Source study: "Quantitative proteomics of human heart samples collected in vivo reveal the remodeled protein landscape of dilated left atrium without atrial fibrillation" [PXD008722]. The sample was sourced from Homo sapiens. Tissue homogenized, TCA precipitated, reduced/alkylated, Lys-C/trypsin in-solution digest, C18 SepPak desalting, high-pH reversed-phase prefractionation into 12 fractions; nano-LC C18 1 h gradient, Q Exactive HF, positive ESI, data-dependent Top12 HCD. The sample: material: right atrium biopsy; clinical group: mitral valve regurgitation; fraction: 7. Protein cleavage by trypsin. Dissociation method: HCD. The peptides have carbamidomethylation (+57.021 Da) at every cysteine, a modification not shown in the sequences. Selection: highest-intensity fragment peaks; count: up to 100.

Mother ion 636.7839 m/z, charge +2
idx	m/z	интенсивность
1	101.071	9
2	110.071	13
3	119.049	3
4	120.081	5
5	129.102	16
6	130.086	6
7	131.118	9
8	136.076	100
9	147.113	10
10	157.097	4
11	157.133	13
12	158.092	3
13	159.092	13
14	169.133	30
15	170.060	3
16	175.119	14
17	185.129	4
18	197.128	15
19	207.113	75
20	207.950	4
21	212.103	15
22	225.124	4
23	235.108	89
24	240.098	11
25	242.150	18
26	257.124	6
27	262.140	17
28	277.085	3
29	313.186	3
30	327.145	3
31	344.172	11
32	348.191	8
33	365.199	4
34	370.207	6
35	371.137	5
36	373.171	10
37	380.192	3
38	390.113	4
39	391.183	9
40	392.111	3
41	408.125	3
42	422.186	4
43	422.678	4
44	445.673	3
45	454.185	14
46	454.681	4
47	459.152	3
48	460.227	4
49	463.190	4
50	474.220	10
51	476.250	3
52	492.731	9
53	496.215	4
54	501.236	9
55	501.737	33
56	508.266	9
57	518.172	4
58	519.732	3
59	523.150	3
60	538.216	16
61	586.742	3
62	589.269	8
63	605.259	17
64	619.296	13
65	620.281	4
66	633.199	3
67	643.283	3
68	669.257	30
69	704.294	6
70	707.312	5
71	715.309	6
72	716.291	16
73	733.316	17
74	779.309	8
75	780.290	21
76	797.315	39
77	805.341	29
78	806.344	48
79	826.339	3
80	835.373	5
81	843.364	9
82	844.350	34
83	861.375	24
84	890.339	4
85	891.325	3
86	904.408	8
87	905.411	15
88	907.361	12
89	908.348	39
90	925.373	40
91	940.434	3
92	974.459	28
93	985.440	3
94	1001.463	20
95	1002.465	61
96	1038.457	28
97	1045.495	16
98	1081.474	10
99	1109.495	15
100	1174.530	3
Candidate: YAIQQMM[Oxidation]EDK
Probability: 0.98
Chemical formula: C53H85N13O19S2 | Calculated mass: 1271.5526 Da | Error: +0.5 ppm | Matched intensity: 58% | Taxon: Homo sapiens | Measured neutral mass: 1271.553 Da
Annotation:
147.11 y1
262.14 y2
391.18 y3
538.22 y4
669.26 y5
797.32 y6
925.37 y7
463.19 y7++
1038.46 y8
519.73 y8++
1109.50 y9
235.11 b2
348.19 b3
476.25 b4
129.10 y1-H2O
130.09 y1-NH3
373.17 y3-H2O
474.22 y4-CH4SO
605.26 y5-CH4SO
733.32 y6-CH4SO
779.31 y6-H2O
780.29 y6-NH3
861.38 y7-CH4SO
907.36 y7-H2O
908.35 y7-NH3
454.19 y7-H2O++
454.68 y7-NH3++
974.46 y8-CH4SO
1045.50 y9-CH4SO
207.11 a2
157.13 AI-CO internal
185.13 AI internal
242.15 IQ internal
257.12 QQ internal
277.09 M[Oxidation]E internal
313.19 AIQ internal
370.21 IQQ internal
390.11 MM[Oxidation]E-H2O internal
392.11 M[Oxidation]ED internal
408.13 MM[Oxidation]E internal
523.15 MM[Oxidation]ED internal
101.07 Q immonium
136.08 Y immonium